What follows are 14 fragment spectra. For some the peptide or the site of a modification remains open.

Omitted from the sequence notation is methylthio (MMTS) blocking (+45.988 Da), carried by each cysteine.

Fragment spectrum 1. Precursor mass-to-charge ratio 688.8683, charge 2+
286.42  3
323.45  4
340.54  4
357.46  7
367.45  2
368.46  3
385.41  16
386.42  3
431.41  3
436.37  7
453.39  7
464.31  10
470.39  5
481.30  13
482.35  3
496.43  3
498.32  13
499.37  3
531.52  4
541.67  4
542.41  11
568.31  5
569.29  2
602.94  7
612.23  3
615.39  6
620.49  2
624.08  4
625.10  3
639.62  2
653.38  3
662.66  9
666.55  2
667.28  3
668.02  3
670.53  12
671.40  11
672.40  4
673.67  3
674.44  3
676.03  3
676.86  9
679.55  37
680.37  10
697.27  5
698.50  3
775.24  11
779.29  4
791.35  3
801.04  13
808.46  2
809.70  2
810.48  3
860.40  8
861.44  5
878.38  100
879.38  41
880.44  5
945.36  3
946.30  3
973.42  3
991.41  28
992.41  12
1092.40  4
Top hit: GNNVIPNVHFHK isolated at M+1, 0.99
Peak assignments: 568.31 y4, 667.28 y5, 878.38 y7, 991.41 y8, 385.41 b4, 498.32 b5, 808.46 b8, 945.36 b9, 481.30 b5-NH3, 791.35 b8-NH3, 470.39 a5, 679.55 precursor-H2O^2, 386.42 b4 isotope, 482.35 b5-NH3 isotope, 499.37 b5 isotope, 569.29 y4 isotope, 879.38 y7 isotope, 992.41 y8 isotope

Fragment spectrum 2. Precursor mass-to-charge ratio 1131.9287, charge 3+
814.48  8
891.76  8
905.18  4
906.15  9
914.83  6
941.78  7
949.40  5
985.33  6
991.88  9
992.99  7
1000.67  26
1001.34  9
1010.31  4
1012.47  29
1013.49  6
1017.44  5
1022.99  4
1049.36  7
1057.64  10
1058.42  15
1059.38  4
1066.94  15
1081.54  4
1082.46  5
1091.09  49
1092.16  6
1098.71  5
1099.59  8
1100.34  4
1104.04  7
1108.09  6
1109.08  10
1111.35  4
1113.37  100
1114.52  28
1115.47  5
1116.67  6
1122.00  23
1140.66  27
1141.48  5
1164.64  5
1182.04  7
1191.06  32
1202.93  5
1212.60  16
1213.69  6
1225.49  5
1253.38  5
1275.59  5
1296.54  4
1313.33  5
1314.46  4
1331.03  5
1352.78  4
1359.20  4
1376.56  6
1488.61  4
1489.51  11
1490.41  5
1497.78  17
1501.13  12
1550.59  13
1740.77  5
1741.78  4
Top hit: VTVVPSPAPTYISNTAAAYNYVTPTPQPVVFK isolated at M+1, 0.85; or another sequence or form, 0.15
Peak assignments: 814.48 y7, 1012.47 y9, 1113.37 y10, 1212.60 y11, 1489.51 y13, 1497.78 y28^2, 949.40 b10, 1225.49 b12, 1740.77 b18, 1091.09 b21^2, 1140.66 b22^2, 1191.06 b23^2, 1501.13 b29^2, 1550.59 b30^2, 1000.67 b20-H2O^2, 1013.49 y9 isotope, 1114.52 y10 isotope, 1213.69 y11 isotope, 1490.41 y13 isotope, 1741.78 b18 isotope

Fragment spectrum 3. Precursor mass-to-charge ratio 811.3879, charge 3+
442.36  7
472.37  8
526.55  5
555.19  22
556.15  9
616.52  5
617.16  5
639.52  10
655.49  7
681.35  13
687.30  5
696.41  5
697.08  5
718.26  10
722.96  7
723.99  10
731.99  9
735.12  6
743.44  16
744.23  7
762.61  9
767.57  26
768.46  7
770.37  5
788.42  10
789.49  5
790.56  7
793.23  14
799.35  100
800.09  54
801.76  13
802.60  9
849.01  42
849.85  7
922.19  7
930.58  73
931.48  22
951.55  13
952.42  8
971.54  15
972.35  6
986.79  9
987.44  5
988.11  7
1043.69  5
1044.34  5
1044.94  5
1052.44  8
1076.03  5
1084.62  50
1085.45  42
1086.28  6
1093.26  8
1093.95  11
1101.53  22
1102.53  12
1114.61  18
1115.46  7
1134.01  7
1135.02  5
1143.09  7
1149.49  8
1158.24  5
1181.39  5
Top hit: QTDNLYYSHQETYTSKPEVK isolated at M+1, 0.95
Peak assignments: 472.37 y4, 687.30 y6, 788.42 y7, 951.55 y8, 1052.44 y9, 655.49 y11^2, 723.99 y12^2, 767.57 y13^2, 849.01 y14^2, 930.58 y15^2, 986.79 y16^2, 1101.53 y18^2, 1093.95 b18^2, 770.37 y7-H2O, 555.19 b5-NH3, 718.26 b6-NH3, 681.35 b11-H2O^2, 731.99 b12-H2O^2, 971.54 b16-H2O^2, 1084.62 b18-H2O^2, 762.61 b19^3 or y19-H2O^3, 556.15 b5-NH3 isotope, 789.49 y7 isotope, 952.42 y8 isotope

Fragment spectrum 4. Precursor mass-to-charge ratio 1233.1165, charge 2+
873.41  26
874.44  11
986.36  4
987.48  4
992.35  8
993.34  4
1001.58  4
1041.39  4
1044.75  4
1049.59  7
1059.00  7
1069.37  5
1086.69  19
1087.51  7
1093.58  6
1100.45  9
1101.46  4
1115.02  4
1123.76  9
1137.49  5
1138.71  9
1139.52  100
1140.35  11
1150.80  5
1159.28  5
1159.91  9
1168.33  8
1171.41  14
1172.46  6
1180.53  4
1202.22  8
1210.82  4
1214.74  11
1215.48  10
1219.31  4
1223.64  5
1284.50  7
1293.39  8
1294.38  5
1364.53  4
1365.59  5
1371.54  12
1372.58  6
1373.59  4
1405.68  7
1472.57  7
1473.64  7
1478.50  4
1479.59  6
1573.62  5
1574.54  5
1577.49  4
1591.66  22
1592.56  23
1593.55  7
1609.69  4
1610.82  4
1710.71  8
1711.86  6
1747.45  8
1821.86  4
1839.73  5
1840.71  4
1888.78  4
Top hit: YEFGKETHTSLANLPAEQVMAK isolated at M+1, 0.99
Peak assignments: 873.41 y8, 986.36 y9, 1100.45 y10, 1171.41 y11, 1284.50 y12, 1371.54 y13, 1472.57 y14, 1609.69 y15, 1710.71 y16, 1839.73 y17, 1086.69 y20^2, 992.35 b8, 1180.53 b10, 1293.39 b11, 1364.53 b12, 1478.50 b13, 1591.66 b14, 1888.78 b17, 1159.91 b21^2, 1821.86 y17-H2O, 1573.62 b14-H2O, 874.44 y8 isotope, 993.34 b8 isotope, 1101.46 y10 isotope, 1172.46 y11 isotope, 1294.38 b11 isotope, 1372.58 y13 isotope, 1473.64 y14 isotope, 1592.56 b14 isotope, 1610.82 y15 isotope, 1711.86 y16 isotope, 1840.71 y17 isotope

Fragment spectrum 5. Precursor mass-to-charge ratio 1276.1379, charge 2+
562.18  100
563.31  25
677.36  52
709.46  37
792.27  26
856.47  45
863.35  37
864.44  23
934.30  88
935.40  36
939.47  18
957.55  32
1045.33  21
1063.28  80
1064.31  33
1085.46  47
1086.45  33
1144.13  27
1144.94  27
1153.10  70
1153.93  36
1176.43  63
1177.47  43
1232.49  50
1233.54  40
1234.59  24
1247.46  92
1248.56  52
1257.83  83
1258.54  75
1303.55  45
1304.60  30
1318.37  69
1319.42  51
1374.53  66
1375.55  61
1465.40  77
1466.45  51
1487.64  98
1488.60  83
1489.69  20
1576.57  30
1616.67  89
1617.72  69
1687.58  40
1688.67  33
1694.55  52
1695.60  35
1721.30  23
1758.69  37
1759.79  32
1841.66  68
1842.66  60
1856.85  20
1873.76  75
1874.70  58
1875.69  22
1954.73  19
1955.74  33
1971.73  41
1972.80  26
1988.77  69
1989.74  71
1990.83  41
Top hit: KPLEQIFTQFAALEAADDGSGDVK isolated at M+1, 0.50; or KPLEQIFTQ[Deamidated]FAALEAADDGSGDVK, 0.50
Peak assignments under the best match: 562.18 y6, 677.36 y7, 792.27 y8, 863.35 y9, 934.30 y10, 1063.28 y11, 1176.43 y12, 1247.46 y13, 1318.37 y14, 1465.40 y15, 1694.55 y17, 1841.66 y18, 1954.73 y19, 709.46 b6, 856.47 b7, 957.55 b8, 1085.46 b9, 1232.49 b10, 1303.55 b11, 1374.53 b12, 1487.64 b13, 1616.67 b14, 1687.58 b15, 1758.69 b16, 1873.76 b17, 1988.77 b18, 1153.10 b22^2, 1045.33 y11-H2O, 1576.57 y16-NH3, 939.47 b8-H2O, 1856.85 b17-NH3, 563.31 y6 isotope, 864.44 y9 isotope, 935.40 y10 isotope, 1064.31 y11 isotope, 1086.45 b9 isotope, 1177.47 y12 isotope, 1233.54 b10 isotope, 1248.56 y13 isotope, 1304.60 b11 isotope, 1319.42 y14 isotope, 1375.55 b12 isotope, 1466.45 y15 isotope, 1488.60 b13 isotope, 1617.72 b14 isotope, 1688.67 b15 isotope, 1695.60 y17 isotope, 1759.79 b16 isotope, 1842.66 y18 isotope, 1874.70 b17 isotope, 1989.74 b18 isotope

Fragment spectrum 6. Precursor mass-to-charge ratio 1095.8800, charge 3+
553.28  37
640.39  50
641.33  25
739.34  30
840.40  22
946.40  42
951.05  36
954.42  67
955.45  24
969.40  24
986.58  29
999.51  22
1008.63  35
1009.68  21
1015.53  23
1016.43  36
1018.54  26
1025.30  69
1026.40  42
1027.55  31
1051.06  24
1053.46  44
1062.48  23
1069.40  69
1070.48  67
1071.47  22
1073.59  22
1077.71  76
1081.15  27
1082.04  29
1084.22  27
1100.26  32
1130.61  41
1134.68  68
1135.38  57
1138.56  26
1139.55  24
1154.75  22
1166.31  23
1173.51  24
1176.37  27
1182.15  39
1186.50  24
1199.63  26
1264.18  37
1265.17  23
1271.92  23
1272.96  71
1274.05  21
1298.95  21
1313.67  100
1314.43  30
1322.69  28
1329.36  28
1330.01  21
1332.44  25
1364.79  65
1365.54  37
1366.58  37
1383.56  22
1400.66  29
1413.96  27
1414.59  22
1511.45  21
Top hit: LVN[Deamidated]LGENFQAPQAGSQDFDLLANTVSSGFSR isolated at M+2, 0.40; or LVNLGEN[Deamidated]FQAPQAGSQDFDLLANTVSSGFSR isolated at M+2, 0.35; or LVNLGENFQAPQAGSQDFDLLANTVSSGFSR isolated at M+3, 0.15; or another sequence or form, 0.10
Peak assignments under the best match: 553.28 y5, 640.39 y6, 739.34 y7, 840.40 y8, 954.42 y9, 1025.30 y10, 1138.56 y11, 1366.58 y13, 951.05 y18^2, 986.58 y19^2, 1134.68 y22^2, 1271.92 y24^2, 1329.36 y25^2, 1016.43 b9, 1383.56 b13, 1073.59 b20^2, 1272.96 b24^2, 1322.69 b25^2, 999.51 b9-NH3, 1264.18 b24-H2O^2, 1313.67 b25-H2O^2, 1400.66 b27-H2O^2, 641.33 y6 isotope, 955.45 y9 isotope, 1026.40 y10 isotope

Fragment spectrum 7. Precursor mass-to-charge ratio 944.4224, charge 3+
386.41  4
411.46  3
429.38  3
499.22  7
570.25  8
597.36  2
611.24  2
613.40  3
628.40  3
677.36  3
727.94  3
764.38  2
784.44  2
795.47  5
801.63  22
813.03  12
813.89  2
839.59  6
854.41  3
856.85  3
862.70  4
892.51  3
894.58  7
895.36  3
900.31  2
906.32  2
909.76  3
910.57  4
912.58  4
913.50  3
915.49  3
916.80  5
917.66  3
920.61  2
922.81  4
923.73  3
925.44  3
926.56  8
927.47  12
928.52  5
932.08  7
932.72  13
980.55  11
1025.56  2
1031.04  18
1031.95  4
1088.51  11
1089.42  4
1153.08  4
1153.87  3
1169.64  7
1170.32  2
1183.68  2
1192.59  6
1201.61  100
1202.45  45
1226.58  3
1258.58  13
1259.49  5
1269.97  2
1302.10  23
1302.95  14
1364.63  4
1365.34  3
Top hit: LNSNPEDTATYGLNDFADKSPEEM[Oxidation]R isolated at M+1, 0.98
Peak assignments: 677.36 y5, 764.38 y6, 892.51 y7, 727.94 y12^2, 784.44 y13^2, 813.03 y14^2, 894.58 y15^2, 980.55 y17^2, 1031.04 y18^2, 1088.51 y19^2, 1153.08 y20^2, 1201.61 y21^2, 801.63 y21^3, 1258.58 y22^2, 1302.10 y23^2, 429.38 b4, 912.58 b17^2

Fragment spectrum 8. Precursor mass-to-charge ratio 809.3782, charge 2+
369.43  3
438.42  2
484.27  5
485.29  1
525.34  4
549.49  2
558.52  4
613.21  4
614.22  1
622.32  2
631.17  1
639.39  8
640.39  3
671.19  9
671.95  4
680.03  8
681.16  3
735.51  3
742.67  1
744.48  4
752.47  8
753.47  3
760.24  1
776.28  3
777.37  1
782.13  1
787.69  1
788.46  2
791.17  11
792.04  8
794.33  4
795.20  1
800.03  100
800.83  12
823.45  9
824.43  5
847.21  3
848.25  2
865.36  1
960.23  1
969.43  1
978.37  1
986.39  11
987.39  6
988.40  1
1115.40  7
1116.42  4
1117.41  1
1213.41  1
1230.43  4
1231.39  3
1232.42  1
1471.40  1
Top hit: EEQDEYALNSYKK isolated at M+1, 0.99
Peak assignments: 525.34 y4, 639.39 y5, 752.47 y6, 823.45 y7, 986.39 y8, 558.52 y9^2, 680.03 y11^2, 744.48 y12^2, 794.33 b6, 865.36 b7, 978.37 b8, 549.49 y9-H2O^2, 484.27 b4-H2O, 613.21 b5-H2O, 776.28 b6-H2O, 847.21 b7-H2O, 800.03 precursor-H2O^2, 640.39 y5 isotope, 753.47 y6 isotope, 777.37 b6-H2O isotope, 795.20 b6 isotope, 824.43 y7 isotope, 987.39 y8 isotope

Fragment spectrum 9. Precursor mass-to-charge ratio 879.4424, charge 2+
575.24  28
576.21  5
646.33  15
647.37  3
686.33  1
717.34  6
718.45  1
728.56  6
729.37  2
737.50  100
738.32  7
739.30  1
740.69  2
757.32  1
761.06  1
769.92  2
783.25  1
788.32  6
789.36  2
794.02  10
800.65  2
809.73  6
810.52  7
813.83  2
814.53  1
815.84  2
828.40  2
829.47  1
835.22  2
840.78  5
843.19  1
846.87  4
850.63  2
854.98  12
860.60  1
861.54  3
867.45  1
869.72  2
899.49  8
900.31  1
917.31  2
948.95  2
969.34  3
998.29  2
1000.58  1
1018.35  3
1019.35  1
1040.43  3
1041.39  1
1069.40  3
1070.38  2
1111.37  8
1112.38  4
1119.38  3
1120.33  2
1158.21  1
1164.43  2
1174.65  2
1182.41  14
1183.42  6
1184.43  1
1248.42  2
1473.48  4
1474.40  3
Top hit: VAIPQETTEAAAPESSR isolated at M+1, 0.99
Peak assignments: 575.24 y5, 646.33 y6, 717.34 y7, 788.32 y8, 917.31 y9, 1018.35 y10, 1119.38 y11, 1248.42 y12, 1473.48 y14, 737.50 y14^2, 794.02 y15^2, 969.34 b9, 1040.43 b10, 1111.37 b11, 1182.41 b12, 899.49 y9-H2O, 1164.43 b12-H2O, 576.21 y5 isotope, 647.37 y6 isotope, 718.45 y7 isotope, 789.36 y8 isotope, 1019.35 y10 isotope, 1041.39 b10 isotope, 1112.38 b11 isotope, 1120.33 y11 isotope, 1183.42 b12 isotope, 1474.40 y14 isotope

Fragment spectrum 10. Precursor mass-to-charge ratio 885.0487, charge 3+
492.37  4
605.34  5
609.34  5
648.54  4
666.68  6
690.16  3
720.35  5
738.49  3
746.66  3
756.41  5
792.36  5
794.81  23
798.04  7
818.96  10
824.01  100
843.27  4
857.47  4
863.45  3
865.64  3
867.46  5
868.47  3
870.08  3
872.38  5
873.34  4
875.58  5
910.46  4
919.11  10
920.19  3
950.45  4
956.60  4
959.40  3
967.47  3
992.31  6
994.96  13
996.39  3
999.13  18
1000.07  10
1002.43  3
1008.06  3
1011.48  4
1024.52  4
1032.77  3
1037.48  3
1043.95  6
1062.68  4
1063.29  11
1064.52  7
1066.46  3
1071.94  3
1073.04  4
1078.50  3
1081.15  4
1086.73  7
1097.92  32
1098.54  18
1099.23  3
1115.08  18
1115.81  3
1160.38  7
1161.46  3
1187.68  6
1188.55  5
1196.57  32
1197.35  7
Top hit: FLYTNNWMHGDICQYDITDTR isolated at M+1, 0.99
Peak assignments: 492.37 y4, 605.34 y5, 720.35 y6, 1011.48 y8, 1160.38 y9, 1115.08 y18^2, 1196.57 y19^2, 1161.46 y9 isotope

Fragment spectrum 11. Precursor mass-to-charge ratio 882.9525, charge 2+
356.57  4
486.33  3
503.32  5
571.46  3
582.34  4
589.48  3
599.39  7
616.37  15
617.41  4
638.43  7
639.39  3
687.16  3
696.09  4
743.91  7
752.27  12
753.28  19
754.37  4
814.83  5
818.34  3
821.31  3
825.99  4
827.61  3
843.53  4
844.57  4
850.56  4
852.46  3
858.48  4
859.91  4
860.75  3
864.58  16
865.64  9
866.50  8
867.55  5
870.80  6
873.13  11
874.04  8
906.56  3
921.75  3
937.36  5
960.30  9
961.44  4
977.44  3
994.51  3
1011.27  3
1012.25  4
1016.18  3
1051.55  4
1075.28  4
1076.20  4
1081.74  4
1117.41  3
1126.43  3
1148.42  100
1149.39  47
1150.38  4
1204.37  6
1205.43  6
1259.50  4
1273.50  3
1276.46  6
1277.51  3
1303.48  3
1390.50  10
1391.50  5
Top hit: LFINQPNALDFDSAAK isolated at M+1, 0.99
Peak assignments: 638.43 y6, 753.28 y7, 937.36 y9, 1051.55 y10, 1148.42 y11, 1276.46 y12, 1390.50 y13, 752.27 y14^2, 616.37 b5, 1126.43 b10, 1273.50 b11, 1259.50 y12-NH3, 599.39 b5-NH3, 994.51 b9-NH3, 873.13 precursor-H2O^2, 617.41 b5 isotope, 639.39 y6 isotope, 754.37 y7 isotope, 1149.39 y11 isotope, 1277.51 y12 isotope, 1391.50 y13 isotope

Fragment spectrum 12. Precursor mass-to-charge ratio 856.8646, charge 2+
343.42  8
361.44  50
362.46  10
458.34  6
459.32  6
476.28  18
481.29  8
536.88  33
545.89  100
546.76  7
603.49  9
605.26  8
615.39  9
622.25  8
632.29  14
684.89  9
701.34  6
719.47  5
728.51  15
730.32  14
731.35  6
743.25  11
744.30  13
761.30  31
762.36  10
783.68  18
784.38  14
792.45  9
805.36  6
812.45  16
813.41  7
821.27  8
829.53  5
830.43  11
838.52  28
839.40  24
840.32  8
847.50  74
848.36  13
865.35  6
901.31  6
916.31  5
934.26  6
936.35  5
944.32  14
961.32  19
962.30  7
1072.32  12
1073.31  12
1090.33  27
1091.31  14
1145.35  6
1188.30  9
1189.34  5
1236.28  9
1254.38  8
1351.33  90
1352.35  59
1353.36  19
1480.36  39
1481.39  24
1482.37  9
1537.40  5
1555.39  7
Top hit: AGQSYDEAEERDEGR isolated at M+1, 0.99
Peak assignments: 361.44 y3, 476.28 y4, 632.29 y5, 761.30 y6, 961.32 y8, 481.29 y8^2, 1090.33 y9, 545.89 y9^2, 603.49 y10^2, 684.89 y11^2, 728.51 y12^2, 792.45 y13^2, 821.27 y14^2, 622.25 b6, 1236.28 b11, 1351.33 b12, 1480.36 b13, 1537.40 b14, 743.25 y6-H2O, 744.30 y6-NH3, 944.32 y8-NH3, 1072.32 y9-H2O, 536.88 y9-H2O^2, 1188.30 y10-NH3, 719.47 y12-H2O^2, 605.26 b6-NH3, 805.36 b8-NH3, 934.26 b9-NH3, 847.50 precursor-H2O^2, 362.46 y3 isotope, 762.36 y6 isotope, 962.30 y8 isotope, 1091.31 y9 isotope, 1189.34 y10-NH3 isotope, 1352.35 b12 isotope, 1481.39 b13 isotope

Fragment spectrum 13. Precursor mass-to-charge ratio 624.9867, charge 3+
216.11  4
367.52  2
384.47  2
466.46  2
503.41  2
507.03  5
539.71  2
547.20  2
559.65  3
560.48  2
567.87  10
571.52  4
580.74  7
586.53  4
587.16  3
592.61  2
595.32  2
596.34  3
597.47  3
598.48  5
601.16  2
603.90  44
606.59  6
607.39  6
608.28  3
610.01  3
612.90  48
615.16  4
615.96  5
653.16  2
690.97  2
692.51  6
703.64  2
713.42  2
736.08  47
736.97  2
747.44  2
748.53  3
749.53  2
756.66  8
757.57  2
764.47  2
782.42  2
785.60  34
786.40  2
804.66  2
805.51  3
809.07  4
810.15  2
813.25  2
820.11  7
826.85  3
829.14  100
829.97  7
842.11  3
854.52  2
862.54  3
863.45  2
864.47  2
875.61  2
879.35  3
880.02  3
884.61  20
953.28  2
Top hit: NTSVSEIEETFKNFVK isolated at M+1, 0.99
Peak assignments: 782.42 y6, 571.52 y9^2, 692.51 y11^2, 736.08 y12^2, 785.60 y13^2, 829.14 y14^2, 216.11 b2, 764.47 y6-H2O

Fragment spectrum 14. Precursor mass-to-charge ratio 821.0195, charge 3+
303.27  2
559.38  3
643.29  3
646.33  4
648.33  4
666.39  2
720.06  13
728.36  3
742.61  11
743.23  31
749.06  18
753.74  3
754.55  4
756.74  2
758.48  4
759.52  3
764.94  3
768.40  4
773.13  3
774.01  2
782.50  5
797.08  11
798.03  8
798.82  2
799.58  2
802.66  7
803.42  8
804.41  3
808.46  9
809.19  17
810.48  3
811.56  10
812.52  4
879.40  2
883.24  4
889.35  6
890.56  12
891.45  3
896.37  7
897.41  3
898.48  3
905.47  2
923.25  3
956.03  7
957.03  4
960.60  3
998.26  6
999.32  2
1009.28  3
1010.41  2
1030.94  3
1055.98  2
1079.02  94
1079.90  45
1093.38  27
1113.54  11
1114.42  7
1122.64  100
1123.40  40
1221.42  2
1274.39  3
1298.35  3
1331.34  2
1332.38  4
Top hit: SQSPCMWSGSSHEISYSGVNAAK isolated at M+2, 0.98
Peak assignments: 559.38 y6, 646.33 y7, 809.19 y8, 896.37 y9, 797.08 y16^2, 890.56 y17^2, 956.03 y18^2, 1079.02 y20^2, 720.06 y20^3, 1122.64 y21^2, 749.06 y21^3, 303.27 b3, 782.50 b14^2, 879.40 y9-NH3, 1113.54 y21-H2O^2, 897.41 y9 isotope

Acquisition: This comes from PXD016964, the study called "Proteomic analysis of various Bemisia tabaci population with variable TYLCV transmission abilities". Species sampled: Bemisia tabaci. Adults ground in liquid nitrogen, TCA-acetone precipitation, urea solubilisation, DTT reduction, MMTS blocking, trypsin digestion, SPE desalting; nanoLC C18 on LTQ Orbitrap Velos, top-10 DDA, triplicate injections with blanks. Conditions of this sample: material: whole adult insects; medium: cotton seedlings. Proteolysis: trypsin. The mass spectrometer was LTQ Orbitrap Velos. The fragment scans are low resolution (about ±0.5 m/z).